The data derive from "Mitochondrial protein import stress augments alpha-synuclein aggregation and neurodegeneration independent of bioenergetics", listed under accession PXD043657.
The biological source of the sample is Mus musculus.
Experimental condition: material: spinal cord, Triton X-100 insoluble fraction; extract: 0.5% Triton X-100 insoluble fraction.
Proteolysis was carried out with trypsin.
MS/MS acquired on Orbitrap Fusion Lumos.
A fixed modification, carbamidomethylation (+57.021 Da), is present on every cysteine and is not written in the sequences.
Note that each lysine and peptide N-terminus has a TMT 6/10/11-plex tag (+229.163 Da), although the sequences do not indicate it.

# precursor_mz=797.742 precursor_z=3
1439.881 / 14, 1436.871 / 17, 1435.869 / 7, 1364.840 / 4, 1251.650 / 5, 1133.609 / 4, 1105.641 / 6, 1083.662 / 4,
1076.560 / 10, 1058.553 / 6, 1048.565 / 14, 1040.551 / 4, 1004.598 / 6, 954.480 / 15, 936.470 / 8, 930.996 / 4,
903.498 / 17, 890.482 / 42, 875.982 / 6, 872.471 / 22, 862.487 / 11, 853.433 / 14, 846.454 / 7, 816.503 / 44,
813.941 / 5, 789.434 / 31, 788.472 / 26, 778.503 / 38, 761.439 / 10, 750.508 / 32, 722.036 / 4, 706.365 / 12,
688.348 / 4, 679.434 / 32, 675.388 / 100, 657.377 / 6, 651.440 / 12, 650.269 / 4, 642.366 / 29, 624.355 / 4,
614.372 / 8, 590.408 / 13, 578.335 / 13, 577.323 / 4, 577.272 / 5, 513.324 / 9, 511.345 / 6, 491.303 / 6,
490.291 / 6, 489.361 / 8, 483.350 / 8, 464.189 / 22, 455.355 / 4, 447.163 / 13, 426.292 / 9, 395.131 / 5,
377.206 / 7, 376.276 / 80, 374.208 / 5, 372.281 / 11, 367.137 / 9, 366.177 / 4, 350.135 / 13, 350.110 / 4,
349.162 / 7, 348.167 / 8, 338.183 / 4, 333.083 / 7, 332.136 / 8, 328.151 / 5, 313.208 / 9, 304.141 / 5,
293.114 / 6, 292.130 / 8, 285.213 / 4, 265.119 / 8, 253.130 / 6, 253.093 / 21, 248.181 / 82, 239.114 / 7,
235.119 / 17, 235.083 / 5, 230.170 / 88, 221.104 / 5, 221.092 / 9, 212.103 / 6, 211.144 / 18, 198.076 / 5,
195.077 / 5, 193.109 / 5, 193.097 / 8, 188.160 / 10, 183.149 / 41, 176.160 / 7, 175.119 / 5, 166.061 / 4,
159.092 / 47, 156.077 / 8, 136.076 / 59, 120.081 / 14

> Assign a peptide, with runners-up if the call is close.
- M[+15.9949]ISEFTWPNHDLPSDK (confidence 0.99)

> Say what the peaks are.
120.08 = immonium F, 159.09 = immonium W, 230.17 = whole tag, 349.16 = int(PNH), 366.18 = int(HDL), 367.14 = int(NHD), 376.28 = y1, 377.21 = b1, 426.29 = b2-64, 464.19 = int(PNHD), 490.29 = b2, 491.30 = y2, 513.32 = b3-64, 577.27 = int(PNHDL), 577.32 = b3, 578.34 = y3, 642.37 = b4-64, 657.38 = y4-18, 675.39 = y4, 688.35 = b4-18, 706.37 = b4, 788.47 = y5, 789.43 = b5-64, 853.43 = b5, 890.48 = b6-64, 903.50 = y6, 936.47 = b6-18, 954.48 = b6, 1040.55 = y7, 1076.56 = b7-64, 1251.65 = y9

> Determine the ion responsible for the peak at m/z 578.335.
The peak at m/z 578.335 is the ion y3, which here means the last 3 residues (SDK), charge 1+.

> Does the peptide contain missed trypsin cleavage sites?
No missed cleavages.